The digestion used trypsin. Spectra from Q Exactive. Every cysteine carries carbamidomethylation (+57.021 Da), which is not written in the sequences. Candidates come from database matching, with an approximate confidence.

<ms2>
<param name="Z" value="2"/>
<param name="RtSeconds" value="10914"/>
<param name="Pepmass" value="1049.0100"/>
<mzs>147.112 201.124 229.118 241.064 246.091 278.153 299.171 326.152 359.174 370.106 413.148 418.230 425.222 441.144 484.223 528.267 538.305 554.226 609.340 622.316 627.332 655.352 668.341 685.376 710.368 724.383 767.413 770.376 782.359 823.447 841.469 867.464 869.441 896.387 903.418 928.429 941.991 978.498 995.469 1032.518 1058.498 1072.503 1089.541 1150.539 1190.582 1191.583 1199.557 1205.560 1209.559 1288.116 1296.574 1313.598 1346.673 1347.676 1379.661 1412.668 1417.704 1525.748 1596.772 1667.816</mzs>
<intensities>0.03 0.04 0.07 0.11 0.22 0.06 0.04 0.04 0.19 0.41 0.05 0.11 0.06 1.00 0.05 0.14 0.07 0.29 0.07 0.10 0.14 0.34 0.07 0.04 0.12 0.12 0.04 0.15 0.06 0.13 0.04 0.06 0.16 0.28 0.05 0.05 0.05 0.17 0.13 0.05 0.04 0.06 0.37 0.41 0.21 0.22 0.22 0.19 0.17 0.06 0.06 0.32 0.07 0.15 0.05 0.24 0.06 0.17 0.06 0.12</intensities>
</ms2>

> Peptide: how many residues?
Residues: 20.

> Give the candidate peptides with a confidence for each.
MNLAAALVNGFVNCGFGVDK
ID confidence: 90%
Close rivals: none

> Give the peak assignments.
y1	147.112
b2	246.091
internal-NLA	299.171
b3	359.174
y4	418.230
b5-NH3	484.223
y6	622.316
b7-NH3	668.341
b7	685.376
b8-NH3	767.413
y7	782.359
y8	896.387
y9	995.469
y11	1199.557
y12-NH3	1296.574
y12	1313.598
y13	1412.668
y14	1525.748
y15	1596.772
y16	1667.816